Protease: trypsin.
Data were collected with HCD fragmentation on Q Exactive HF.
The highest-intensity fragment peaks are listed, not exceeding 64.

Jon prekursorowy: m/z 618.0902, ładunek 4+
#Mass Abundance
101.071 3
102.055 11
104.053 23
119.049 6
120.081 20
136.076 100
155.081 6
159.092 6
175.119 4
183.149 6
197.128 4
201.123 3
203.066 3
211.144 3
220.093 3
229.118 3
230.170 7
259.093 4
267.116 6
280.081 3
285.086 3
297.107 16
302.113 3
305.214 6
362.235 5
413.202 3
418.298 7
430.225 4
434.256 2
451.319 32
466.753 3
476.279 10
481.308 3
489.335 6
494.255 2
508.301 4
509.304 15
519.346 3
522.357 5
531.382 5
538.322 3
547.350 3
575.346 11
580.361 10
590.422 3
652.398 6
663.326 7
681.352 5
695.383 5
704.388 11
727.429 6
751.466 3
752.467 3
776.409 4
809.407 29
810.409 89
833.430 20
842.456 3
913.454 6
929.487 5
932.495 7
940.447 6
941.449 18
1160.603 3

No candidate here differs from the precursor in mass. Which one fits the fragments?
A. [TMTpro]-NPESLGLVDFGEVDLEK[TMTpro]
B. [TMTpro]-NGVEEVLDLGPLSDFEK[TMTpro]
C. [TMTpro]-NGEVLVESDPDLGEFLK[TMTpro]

B

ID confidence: very high, 99%
Annotated peaks: 102.055 -> E immonium, 120.081 -> F immonium, 305.214 -> cleaved tag, 413.202 -> PLSD internal, 451.319 -> y1, 476.279 -> b2, 547.350 -> a3, 575.346 -> b3, 580.361 -> y2, 704.388 -> b4, 727.429 -> y3, 833.430 -> b5, 842.456 -> y4, 929.487 -> y5, 932.495 -> b6, 1160.603 -> b8